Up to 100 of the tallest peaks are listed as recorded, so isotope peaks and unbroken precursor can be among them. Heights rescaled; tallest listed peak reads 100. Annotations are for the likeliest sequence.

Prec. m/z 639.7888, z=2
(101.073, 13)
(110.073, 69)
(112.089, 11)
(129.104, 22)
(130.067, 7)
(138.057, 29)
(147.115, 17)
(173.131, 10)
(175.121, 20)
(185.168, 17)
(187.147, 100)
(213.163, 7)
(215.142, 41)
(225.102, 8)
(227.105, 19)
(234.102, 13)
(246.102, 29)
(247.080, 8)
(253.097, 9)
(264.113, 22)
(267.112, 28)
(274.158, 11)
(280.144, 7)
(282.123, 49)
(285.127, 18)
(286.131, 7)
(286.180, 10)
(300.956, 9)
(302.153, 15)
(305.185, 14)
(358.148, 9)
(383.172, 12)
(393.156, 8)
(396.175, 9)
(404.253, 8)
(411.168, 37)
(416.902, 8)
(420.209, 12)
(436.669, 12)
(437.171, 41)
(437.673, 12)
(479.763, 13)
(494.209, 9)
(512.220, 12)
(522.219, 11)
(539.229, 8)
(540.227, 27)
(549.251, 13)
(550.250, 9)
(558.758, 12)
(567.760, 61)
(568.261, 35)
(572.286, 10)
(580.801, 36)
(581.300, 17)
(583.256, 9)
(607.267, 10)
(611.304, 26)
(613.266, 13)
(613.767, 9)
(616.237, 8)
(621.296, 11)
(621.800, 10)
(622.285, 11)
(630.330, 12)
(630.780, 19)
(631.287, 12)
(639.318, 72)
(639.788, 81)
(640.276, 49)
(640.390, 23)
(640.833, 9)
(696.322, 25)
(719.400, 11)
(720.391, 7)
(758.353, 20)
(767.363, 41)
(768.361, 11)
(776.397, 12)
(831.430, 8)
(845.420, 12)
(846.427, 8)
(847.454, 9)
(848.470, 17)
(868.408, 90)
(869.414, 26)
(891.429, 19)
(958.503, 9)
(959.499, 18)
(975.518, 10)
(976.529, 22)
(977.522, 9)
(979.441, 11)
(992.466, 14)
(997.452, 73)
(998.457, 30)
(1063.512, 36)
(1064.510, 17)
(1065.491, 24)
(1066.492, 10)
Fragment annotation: 175.121 y1+ | 420.209 y3+ | 549.251 y4+ | 696.322 y5+ | 767.363 y6+ | 868.408 y7+ | 997.452 y8+ | 567.760 y9++ | 282.123 b3+ | 411.168 b4+ | 512.220 b5+ | 583.256 b6+ | 979.441 y8-H2O+ | 558.758 y9-H2O++ | 264.113 b3-H2O+ | 393.156 b4-H2O+ | 494.209 b5-H2O+ | 383.172 a4+ | 630.780 precursor-H2O++ | 639.788 precursor++ | 110.073 imm. H | 112.089 imm. R-NH3 | 550.250 y4+ iso1 | 568.261 y9++ iso1 | 631.287 precursor-H2O++ iso1 | 768.361 y6+ iso1 | 869.414 y7+ iso1 | 998.457 y8+ iso1
Putative peptide: GSHETAFENMR
Chance of being right: 0.99
Other candidates: n/a
Mods: none
Molecular formula: C52H79N17O19S
Calculated mass: 1277.5459 Da
Error: +13.4 ppm
Share of listed intensity explained: 40%
Backbone bonds with an ion: 8 of 10
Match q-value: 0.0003
Order not fixed by the main ion series: G1-S2, N9-M10

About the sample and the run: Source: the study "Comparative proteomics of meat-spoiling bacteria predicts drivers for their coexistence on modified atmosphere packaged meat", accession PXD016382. Sample details: material: bacterial cells; medium: meat simulation medium; time: exponential growth phase. Digestion enzyme: trypsin. MS instrument: Q Exactive HF-X | fragmentation: HCD.